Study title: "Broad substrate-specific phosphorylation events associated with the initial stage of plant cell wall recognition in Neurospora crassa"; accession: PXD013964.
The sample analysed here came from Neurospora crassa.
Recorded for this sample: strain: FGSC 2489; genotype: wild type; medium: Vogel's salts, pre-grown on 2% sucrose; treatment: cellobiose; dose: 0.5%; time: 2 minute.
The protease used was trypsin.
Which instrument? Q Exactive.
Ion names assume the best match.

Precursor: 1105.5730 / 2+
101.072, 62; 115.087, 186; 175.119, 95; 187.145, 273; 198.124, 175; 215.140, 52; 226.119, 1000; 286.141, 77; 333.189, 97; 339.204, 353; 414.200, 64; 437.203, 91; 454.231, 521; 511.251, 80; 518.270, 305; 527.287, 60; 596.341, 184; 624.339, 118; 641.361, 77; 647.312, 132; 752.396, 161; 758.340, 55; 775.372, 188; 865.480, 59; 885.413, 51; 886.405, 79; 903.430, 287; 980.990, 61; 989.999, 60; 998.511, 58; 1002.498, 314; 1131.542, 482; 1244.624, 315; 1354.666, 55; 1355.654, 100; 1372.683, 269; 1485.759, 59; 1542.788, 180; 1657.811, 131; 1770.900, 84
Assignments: 175.119: y1 +R, 333.189: y3 +GT, 518.270: y5 +GQ, 647.312: y6 +E, 775.372: y7 +Q, 903.430: y8 +Q, 1002.498: y9 +V, 1131.542: y10 +E, 1244.624: y11 +I, 1372.683: y12 +Q, 1485.759: y13 +L, 1542.788: y14 +G, 1657.811: y15 +D, 1770.900: y16 +L, 998.511: y18 2+ +PQ, 215.140: b2 +TI, 758.340: y7-NH3, 885.413: y8-H2O, 886.405: y8-NH3, 1354.666: y12-H2O, 1355.654: y12-NH3, 989.999: y18-NH3 2+, 187.145: a2, 198.124: int(PQ-CO), 226.119: int(PQ), 286.141: int(LDG), 339.204: int(IPQ), 414.200: int(QLDG), 454.231: int(PQLD), 511.251: int(PQLDG), 624.339: int(PQLDGL), 101.072: imm(Q)
Top hit: TIPQLDGLQIEVQQEGQGTR - almost certain, 99%
Error: -1.1 ppm; Bond coverage: 15 of 19; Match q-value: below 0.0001; Taxon: Neurospora crassa